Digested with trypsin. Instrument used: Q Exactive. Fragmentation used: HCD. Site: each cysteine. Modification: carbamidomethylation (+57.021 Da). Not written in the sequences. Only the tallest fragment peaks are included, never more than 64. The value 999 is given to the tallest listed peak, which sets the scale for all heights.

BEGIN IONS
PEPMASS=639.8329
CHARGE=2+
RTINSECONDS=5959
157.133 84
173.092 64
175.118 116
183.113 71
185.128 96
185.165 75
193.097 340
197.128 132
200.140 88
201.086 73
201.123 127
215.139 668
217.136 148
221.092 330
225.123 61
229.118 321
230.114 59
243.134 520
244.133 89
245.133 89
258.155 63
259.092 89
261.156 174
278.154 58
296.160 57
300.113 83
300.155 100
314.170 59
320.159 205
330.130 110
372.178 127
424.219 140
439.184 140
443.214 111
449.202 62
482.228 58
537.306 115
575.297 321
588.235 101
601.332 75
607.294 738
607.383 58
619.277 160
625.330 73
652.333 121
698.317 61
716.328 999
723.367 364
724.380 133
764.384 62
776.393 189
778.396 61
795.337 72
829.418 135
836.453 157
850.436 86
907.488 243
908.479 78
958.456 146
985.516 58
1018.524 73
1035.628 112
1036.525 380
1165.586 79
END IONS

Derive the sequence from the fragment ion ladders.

Precursor m/z 639.8329, charge 2+, neutral mass 1277.651 Da.

y series, read from the C-terminus, beginning at water plus a proton (19.018):
y2 261.156: +242.138 = a gap that fits E + L/I, or K + N (order open)
y3 424.219: +163.063 = Y
y4 537.306: +113.087 = L/I
y5 652.333: +115.027 = D
y6 723.367: +71.034 = A
y7 836.453: +113.086 = L/I
y8 907.488: +71.035 = A
y9 1036.525: +129.037 = E
y10 1165.586: +129.061 = E
From the final y ion to the full peptide (MH+): 113.07 = L/I

For the b series, read from the N-terminus and start from a proton (1.007):
b2 243.134: +242.127 = a gap that fits E + L/I, or K + N (order open)
b3 372.178: +129.044 = E
b4 443.214: +71.036 = A
b 1018.524: +575.310 = an unresolved gap
The whole peptide (MH+ - H2O) lies 242.12 above the last b ion, matching a gap that fits E + L/I, or K + N (order open)

The steps fix LEEALADLY{242.138}, where a mass stands for residues that they leave open. Leu and Ile weigh the same, so both are written L.

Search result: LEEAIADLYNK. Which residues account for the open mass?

242.138 = NK (calculated 242.138)
Calculated mass 1277.650 Da; observed 1277.651 Da.

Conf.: confident, 99%
Annotated peaks: 215.139 is a2, 225.123 is b2-H2O, 243.134 is b2, 244.133 is y2-NH3, 261.156 is y2, 296.160 is internal EAI-H2O, 300.155 is internal IAD, 314.170 is internal EAI, 330.130 is internal EEA, 372.178 is b3, 424.219 is y3, 443.214 is b4, 537.306 is y4, 652.333 is y5, 723.367 is y6, 836.453 is y7, 907.488 is y8, 1018.524 is b9, 1036.525 is y9, 1165.586 is y10